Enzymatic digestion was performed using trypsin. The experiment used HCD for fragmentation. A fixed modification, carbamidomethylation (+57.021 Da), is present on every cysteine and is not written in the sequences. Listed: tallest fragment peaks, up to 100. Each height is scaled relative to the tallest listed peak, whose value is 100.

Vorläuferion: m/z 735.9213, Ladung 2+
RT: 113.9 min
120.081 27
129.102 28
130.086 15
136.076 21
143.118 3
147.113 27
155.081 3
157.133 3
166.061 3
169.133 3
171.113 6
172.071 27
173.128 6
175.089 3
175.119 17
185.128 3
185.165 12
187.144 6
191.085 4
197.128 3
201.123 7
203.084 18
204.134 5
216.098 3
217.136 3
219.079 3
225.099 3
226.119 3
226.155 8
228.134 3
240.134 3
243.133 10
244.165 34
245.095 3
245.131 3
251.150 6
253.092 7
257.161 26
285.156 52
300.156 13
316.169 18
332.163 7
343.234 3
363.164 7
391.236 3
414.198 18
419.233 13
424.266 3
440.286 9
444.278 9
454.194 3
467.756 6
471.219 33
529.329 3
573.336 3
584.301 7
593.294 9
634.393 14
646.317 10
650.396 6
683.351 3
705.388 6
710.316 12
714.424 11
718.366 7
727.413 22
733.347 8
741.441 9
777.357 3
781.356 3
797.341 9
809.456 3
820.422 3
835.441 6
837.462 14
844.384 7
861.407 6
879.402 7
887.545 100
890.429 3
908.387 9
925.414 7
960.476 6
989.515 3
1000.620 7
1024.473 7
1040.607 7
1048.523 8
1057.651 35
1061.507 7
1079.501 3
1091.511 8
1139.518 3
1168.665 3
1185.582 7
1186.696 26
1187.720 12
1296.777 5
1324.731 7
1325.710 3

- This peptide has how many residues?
  14 amino acid residues.

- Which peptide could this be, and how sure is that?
  [+43.0058]-GALEGLPRPPPPVK
Probability: 0.99

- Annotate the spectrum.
  887.545 y8, 285.156 b3, 1057.651 y10, 471.219 b5, 129.102 y1-H2O, 147.113 y1, 172.071 b2, 1186.696 y11, 257.161 a3, 727.413 precursor-NH3^2, 414.198 b4, 130.086 y1-NH3, 634.393 y6, 837.462 b8, 300.156 int(LEG), 419.233 b8^2, 243.133 int(LE), 440.286 y4, 444.278 y8^2, 1000.620 y9, 1324.731 b13, 584.301 b6, 171.113 int(GL), 467.756 b9^2, 650.396 y12^2, 185.128 int(AL), 424.266 int(GLPR), 820.422 b8-NH3, 169.133 int(PV-CO), 143.118 int(GL-CO), 197.128 int(PV), 391.236 int(PPPV), 343.234 y3, 529.329 y10^2, 157.133 int(AL-CO)